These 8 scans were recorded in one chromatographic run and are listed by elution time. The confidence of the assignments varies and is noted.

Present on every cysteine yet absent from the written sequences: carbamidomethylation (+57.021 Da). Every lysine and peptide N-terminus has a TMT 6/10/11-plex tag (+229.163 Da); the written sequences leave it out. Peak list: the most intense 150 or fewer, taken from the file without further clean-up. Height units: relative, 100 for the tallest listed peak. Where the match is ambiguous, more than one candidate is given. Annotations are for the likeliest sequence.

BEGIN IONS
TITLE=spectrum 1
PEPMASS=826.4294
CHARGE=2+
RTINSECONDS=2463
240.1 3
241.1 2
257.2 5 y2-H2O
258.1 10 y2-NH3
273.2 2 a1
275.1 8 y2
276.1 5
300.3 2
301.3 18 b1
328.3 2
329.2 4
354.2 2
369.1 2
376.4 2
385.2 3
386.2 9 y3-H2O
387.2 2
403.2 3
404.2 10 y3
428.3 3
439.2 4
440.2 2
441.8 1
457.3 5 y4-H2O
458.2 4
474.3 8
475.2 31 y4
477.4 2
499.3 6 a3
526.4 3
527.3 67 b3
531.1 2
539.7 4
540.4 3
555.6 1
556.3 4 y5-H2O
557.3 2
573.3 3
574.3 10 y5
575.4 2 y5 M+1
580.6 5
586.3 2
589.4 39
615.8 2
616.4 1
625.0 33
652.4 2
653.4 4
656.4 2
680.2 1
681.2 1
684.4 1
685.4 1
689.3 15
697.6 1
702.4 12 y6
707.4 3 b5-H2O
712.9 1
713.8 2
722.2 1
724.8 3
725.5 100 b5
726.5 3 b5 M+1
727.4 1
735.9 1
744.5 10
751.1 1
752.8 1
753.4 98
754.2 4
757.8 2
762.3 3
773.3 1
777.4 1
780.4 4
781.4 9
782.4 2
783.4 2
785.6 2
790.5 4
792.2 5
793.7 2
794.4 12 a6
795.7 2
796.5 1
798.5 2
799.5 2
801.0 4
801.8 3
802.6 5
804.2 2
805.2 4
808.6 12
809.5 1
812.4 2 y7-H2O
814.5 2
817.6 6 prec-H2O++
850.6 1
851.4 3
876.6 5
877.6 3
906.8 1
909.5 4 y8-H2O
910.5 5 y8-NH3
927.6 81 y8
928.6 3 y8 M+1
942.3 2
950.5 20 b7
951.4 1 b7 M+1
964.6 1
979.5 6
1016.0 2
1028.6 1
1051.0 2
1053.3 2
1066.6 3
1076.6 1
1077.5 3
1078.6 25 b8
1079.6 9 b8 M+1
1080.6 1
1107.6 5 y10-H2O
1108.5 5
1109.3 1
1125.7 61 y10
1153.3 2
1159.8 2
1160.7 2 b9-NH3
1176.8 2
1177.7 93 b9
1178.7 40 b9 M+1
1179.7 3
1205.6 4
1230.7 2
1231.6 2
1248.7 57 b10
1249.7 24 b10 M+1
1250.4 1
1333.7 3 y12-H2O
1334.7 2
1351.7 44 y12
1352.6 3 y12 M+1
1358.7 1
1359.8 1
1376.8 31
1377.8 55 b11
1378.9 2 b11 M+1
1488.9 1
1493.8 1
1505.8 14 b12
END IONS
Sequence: APEPTPQQVAQ[Deamidated]QQ, probability 85%; or APEPTPQQVAQQ[Deamidated]Q, probability 10%
Precursor mass error: +1.6 ppm; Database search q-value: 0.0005

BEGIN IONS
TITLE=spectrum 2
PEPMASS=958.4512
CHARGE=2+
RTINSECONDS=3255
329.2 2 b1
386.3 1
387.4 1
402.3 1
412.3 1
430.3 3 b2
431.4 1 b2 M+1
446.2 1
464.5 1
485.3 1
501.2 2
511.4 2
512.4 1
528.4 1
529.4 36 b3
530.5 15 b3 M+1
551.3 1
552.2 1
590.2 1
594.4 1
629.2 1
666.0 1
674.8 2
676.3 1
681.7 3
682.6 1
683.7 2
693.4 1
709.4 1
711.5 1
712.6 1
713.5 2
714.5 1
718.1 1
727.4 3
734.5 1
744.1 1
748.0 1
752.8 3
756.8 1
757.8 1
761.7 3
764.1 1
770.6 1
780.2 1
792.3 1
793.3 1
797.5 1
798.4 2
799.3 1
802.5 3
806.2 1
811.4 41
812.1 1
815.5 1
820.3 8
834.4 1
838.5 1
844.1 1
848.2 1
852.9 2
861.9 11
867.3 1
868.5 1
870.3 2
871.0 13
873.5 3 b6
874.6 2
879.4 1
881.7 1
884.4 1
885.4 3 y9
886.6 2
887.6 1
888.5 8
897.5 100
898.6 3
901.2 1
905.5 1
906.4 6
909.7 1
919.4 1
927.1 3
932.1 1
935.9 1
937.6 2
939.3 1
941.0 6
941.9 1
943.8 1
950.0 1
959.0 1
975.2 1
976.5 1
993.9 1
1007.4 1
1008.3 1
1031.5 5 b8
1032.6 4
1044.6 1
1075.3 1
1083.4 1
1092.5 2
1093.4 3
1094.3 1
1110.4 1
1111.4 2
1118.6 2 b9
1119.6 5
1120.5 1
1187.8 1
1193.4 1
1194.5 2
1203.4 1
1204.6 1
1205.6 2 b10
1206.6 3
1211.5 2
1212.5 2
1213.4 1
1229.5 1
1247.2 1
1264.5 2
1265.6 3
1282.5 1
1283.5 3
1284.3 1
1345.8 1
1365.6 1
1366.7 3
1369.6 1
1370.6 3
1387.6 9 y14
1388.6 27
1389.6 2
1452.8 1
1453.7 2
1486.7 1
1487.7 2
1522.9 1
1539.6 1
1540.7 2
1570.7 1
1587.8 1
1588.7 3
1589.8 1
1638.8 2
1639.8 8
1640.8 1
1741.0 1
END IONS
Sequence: VTVPSCSASSCSSVTAS, probability 90%
Precursor mass error: +0.7 ppm; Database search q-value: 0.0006; Peptide ends: one end was not made by the enzyme

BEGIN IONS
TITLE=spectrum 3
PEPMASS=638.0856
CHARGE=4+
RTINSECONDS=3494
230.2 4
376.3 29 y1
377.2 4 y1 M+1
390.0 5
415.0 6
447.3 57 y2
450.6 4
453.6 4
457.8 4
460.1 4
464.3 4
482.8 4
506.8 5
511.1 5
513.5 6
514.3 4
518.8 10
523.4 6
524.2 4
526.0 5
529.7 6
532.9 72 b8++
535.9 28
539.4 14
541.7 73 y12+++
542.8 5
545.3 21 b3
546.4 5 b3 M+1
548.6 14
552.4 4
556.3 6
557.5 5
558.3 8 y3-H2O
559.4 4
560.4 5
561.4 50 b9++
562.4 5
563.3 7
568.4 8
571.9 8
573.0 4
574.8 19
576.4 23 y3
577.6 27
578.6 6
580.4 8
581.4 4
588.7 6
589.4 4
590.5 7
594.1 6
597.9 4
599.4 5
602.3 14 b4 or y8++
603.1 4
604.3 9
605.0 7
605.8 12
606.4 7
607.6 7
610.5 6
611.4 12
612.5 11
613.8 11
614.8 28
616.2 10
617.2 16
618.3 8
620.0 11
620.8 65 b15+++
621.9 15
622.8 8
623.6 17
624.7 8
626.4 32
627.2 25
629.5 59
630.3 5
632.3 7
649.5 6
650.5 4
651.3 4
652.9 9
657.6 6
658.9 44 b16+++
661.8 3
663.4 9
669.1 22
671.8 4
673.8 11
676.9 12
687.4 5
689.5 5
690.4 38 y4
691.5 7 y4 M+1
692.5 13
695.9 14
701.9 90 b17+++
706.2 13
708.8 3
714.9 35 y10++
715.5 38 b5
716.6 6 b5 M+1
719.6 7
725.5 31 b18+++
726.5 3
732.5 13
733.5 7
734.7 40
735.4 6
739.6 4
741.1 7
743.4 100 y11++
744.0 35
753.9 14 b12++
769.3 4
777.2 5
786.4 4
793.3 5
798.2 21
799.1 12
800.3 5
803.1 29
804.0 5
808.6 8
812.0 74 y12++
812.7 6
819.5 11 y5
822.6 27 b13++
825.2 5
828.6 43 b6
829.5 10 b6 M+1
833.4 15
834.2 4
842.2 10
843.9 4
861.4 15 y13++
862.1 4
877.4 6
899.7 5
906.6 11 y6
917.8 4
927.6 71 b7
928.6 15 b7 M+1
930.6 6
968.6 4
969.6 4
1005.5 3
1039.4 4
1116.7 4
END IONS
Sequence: LSN[Deamidated]GLLVHGPQCHSENEAK, probability 95%
Precursor mass error: +0.9 ppm; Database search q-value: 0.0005

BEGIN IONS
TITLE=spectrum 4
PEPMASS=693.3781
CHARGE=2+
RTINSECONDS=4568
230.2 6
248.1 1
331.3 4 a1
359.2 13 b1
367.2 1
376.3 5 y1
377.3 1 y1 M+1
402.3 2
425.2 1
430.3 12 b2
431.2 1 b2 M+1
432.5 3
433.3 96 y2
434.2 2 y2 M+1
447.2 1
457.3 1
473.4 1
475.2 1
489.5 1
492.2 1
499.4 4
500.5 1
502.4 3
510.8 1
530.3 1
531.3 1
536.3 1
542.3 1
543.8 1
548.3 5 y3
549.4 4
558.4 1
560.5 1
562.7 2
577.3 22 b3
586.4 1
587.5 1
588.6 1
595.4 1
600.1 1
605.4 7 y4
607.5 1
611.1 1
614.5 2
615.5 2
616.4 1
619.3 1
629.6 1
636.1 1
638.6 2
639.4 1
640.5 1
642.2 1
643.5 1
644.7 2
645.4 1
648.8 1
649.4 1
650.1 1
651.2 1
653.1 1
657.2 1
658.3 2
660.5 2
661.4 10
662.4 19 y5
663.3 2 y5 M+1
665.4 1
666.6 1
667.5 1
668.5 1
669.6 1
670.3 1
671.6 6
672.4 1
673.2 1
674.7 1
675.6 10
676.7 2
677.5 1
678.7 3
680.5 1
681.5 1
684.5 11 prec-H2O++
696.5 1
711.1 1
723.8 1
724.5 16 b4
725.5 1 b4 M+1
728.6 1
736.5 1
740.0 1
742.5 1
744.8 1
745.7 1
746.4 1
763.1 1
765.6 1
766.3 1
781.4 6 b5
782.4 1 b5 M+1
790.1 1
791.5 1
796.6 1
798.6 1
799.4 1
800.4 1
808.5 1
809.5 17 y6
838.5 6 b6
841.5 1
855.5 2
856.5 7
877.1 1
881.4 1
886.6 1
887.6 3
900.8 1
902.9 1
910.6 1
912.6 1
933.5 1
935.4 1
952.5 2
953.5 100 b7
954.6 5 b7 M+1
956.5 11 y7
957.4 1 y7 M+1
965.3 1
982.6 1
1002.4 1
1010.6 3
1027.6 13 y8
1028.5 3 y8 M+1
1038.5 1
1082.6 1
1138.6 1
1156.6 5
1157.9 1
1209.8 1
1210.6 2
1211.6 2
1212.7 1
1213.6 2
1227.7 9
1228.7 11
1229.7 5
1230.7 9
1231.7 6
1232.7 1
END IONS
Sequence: EAFFGGN[Deamidated]GK, probability 99%
Precursor mass error: +1.7 ppm; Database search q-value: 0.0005

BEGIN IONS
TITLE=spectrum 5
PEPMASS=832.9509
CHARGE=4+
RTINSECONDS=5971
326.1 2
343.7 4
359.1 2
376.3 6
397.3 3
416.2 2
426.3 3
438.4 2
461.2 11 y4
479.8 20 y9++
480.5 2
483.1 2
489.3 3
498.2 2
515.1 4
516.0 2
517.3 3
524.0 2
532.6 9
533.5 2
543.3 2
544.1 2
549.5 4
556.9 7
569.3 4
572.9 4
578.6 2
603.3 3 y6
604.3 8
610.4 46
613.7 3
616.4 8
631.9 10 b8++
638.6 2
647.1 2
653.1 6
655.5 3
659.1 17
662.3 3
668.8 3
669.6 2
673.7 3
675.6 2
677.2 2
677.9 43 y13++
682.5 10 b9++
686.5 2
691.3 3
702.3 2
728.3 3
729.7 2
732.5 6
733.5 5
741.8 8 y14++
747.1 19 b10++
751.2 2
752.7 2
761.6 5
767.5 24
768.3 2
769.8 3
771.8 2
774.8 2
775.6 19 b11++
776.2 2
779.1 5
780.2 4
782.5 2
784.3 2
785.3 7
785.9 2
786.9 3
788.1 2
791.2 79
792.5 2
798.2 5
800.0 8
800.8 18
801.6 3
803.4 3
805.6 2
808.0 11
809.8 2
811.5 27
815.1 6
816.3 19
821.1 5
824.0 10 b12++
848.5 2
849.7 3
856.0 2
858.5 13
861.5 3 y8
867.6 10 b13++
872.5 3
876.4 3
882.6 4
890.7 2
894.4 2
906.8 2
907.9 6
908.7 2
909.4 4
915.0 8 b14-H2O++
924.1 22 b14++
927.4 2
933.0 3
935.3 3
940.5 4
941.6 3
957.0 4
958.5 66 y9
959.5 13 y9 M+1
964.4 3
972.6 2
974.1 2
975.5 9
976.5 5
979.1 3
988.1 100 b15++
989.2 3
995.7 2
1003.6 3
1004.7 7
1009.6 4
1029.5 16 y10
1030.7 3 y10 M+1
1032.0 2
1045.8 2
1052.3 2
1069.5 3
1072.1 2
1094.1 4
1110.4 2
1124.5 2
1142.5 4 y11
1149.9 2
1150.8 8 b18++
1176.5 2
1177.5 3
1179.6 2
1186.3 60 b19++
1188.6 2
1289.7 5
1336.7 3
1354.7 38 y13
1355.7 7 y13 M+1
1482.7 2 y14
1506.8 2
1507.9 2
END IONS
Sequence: VKPPPSPTTEGPSLQPDLAPEEAAGTQR, probability 99%
Precursor mass error: +0.9 ppm; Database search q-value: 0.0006

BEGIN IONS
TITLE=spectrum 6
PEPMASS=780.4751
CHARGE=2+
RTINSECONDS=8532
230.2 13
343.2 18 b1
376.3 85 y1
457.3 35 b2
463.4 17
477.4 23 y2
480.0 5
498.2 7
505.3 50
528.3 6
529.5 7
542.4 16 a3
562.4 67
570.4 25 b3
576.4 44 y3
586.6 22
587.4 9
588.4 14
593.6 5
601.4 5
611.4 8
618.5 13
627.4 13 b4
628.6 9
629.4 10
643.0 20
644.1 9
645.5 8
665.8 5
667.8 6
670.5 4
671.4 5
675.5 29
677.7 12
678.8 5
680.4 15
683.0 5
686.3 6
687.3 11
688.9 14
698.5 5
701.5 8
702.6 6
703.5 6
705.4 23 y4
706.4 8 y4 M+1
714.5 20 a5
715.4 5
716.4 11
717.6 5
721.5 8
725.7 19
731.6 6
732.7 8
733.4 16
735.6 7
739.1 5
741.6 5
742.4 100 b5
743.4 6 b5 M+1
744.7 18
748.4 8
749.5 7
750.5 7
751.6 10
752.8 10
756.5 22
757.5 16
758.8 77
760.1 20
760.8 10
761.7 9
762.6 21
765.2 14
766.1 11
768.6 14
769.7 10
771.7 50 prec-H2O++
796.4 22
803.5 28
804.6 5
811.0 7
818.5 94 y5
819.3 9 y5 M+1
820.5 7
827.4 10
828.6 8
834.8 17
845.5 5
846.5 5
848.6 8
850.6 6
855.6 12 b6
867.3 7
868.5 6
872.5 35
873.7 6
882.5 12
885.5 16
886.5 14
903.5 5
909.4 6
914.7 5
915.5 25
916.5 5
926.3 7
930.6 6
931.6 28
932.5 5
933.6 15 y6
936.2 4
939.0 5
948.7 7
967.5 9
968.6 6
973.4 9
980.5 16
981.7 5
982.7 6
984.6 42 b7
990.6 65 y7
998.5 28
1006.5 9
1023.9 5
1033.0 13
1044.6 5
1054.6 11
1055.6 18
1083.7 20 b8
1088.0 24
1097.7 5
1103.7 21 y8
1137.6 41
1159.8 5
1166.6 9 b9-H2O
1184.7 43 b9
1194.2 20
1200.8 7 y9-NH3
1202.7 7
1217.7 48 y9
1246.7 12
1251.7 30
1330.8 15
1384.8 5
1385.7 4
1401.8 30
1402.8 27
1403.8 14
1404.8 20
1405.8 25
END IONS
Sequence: LNIGDLQ[Deamidated]VTK, probability 99%
Precursor mass error: +1.3 ppm; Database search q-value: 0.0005

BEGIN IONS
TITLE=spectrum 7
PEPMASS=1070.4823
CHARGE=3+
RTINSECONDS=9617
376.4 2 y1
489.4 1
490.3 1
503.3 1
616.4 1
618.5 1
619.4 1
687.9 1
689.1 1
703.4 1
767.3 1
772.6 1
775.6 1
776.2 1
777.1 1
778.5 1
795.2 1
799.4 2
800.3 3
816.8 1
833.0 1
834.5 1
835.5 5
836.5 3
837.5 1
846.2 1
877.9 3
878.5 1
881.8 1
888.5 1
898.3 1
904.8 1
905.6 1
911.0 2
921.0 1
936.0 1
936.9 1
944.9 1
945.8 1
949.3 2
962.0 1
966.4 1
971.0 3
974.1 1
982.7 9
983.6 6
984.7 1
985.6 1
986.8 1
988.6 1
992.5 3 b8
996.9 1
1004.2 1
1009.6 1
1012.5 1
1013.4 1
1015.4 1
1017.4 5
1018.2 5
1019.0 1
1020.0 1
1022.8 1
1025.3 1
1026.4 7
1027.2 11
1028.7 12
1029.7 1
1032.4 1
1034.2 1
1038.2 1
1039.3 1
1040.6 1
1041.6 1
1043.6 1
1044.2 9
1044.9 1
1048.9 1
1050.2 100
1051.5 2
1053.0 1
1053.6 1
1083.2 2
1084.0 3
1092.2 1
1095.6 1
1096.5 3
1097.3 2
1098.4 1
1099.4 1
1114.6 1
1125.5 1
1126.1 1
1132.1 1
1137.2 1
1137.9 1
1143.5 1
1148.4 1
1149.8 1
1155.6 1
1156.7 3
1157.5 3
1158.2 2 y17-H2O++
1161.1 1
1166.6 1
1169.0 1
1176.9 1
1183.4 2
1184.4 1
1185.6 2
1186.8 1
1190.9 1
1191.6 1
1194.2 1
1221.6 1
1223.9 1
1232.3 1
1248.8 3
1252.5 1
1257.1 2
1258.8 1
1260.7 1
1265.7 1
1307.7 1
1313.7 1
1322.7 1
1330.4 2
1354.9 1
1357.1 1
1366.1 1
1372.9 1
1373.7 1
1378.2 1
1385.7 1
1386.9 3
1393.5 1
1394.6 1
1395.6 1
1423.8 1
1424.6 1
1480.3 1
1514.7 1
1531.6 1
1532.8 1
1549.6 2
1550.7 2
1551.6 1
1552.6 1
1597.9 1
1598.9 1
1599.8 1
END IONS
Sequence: SDGESDGDEFVHRDN[Deamidated]GERDNNEEK, probability 35%; or SDGESDGDEFVHRDNGERDNN[Deamidated]EEK, probability 10%; or SDGESDGDEFVHRDNGERDN[Deamidated]NEEK, probability 10%

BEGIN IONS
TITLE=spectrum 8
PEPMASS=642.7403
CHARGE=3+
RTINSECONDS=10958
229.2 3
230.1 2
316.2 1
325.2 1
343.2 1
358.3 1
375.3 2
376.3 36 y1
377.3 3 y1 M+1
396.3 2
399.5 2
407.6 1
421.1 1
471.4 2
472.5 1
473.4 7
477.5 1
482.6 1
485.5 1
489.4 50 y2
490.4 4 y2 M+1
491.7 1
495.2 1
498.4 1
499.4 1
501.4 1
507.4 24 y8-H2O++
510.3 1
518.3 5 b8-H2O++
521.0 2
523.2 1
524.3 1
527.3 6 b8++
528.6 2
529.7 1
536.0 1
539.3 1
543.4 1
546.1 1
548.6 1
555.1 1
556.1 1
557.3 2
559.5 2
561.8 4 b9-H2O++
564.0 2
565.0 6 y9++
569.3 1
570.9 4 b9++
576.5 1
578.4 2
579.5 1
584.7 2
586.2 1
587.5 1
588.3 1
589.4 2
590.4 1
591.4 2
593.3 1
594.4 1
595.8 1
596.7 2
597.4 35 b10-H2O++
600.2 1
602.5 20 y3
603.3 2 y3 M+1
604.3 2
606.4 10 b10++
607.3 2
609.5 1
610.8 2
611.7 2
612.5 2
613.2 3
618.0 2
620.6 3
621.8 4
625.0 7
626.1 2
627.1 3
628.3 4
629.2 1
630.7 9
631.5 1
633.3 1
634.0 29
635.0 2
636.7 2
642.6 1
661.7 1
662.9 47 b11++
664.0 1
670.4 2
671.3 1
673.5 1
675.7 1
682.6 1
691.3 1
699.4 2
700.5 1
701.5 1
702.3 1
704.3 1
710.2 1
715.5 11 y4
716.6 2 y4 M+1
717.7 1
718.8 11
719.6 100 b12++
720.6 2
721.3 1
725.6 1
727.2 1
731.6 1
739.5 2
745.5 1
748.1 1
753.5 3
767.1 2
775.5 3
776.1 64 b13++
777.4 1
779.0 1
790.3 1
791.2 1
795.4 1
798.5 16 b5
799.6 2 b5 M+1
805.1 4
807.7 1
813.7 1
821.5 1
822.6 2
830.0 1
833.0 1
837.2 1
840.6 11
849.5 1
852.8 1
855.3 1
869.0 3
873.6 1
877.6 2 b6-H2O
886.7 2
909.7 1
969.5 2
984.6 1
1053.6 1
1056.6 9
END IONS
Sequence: QIEVVPSASALIIK, probability 99%
Precursor mass error: +1.2 ppm; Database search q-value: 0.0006; Peptide ends: one end was not made by the enzyme

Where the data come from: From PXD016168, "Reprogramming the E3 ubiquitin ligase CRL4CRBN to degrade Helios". Material from Homo sapiens was analysed. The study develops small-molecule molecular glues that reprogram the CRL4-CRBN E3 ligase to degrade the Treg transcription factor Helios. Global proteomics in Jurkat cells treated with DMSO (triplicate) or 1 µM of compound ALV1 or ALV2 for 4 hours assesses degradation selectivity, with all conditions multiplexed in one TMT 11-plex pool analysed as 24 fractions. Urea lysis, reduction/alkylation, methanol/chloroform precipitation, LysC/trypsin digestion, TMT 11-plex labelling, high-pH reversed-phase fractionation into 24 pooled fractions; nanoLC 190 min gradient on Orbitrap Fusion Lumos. Conditions of this sample: run type: fraction series; strain: Jurkat; material: cells; health: T-cell acute lymphoblastic leukemia cell line; time: 4 hours; tmt channels: vehicle (DMSO) x3, ALV1 1 µM, ALV2 1 µM; fraction: 8. The proteins had been digested by trypsin. MS2 spectra: CID, acquired on Orbitrap Fusion Lumos. The fragment scans are low resolution (about ±0.5 m/z).